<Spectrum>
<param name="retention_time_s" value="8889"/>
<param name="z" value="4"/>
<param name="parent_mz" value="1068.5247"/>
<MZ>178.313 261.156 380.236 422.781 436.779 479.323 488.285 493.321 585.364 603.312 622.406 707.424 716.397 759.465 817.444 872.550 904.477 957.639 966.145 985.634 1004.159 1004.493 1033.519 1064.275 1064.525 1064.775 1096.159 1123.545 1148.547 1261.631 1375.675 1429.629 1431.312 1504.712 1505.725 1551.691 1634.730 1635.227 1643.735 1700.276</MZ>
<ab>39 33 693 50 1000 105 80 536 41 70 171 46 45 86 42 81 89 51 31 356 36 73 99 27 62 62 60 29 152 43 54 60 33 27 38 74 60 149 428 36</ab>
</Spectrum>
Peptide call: RGVPVLHLIPSPFPEVWHTMDDNEENLDESTIDNLNK (0.90)
Mods: none
Chemical formula: C188H288N50O62S
Theoretical neutral mass: 4270.0641 Da
Mass error: +1.3 ppm
Neutral mass: 4270.070 Da
Order not fixed by the main ion series: R1-L6, P10-S11, P12-F13, P14-E24, N34-L35, N36-K37
Annotation:
y2: 261.16
b7 2+: 380.24
b8 2+: 436.78
y4: 488.29
b9 2+: 493.32
b11 2+: 585.36
y5: 603.31
b6: 622.41
b13 2+: 707.42
y6: 716.40
b7: 759.47
y7: 817.44
b8: 872.55
y8: 904.48
a9: 957.64
b25 3+: 966.15
b9: 985.63
b26 3+: 1004.16
b26 3+ isotope: 1004.49
y9: 1033.52
precursor-NH3 4+: 1064.28
precursor-NH3 4+ isotope: 1064.53
precursor-NH3 4+ 2nd isotope: 1064.78
y28 3+: 1096.16
y10: 1148.55
y11: 1261.63
y12: 1375.68
y24 2+: 1429.63
y13: 1504.71
b26 2+: 1505.73
y26 2+: 1551.69
y28-H2O 2+: 1634.73
y28-NH3 2+: 1635.23
y28 2+: 1643.74
y29 2+: 1700.28

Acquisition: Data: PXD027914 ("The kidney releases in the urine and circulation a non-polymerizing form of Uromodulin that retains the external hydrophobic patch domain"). Sampled organism(s): Homo sapiens. Recorded for this sample: method: Orbitrap Fusion Lumos, trypsin digest, EThcD. Peptides were generated by digestion with trypsin. Fragmented by HCD.